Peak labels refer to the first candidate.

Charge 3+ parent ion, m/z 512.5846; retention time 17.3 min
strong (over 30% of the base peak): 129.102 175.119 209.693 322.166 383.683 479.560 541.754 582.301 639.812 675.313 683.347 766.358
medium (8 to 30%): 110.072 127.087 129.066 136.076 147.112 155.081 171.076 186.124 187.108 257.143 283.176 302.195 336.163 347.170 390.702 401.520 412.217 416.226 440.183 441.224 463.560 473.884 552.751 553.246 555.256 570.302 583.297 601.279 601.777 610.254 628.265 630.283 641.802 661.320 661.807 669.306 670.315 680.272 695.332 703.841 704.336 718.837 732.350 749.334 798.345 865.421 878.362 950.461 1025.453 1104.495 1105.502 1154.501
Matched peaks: 175.119 is y1, 441.224 is y3, 669.306 is y5, 766.358 is y6, 383.683 is y6(2+), 865.421 is y7, 1025.453 is y8, 1154.501 is y9, 641.802 is y10(2+), 670.315 is y11(2+), 718.837 is y12(2+), 479.560 is y12(3+), 336.163 is b6(2+), 749.334 is y6-17, 283.176 is int(PGK), 412.217 is int(PGKE), 110.072 is Imm-H
Rank 1: VPGKEC(+57.02)VPNNHER (0.99)
Calculated monoisotopic mass: 1534.7311 Da; Explained intensity: 29%; Backbone bonds with an ion: 10 of 12; Neutral mass: 1534.732 Da; Order not fixed by the main ion series: H11-E12

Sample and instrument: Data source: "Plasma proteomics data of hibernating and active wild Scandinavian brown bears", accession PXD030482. This sample is of Ursus arctos arctos origin. Recorded for this sample: material: blood plasma (EDTA); extract: 50K MWCO filter permeate. The protein sample was treated with trypsin for digestion. Fragmentation by HCD; spectra measured on Q Exactive HF.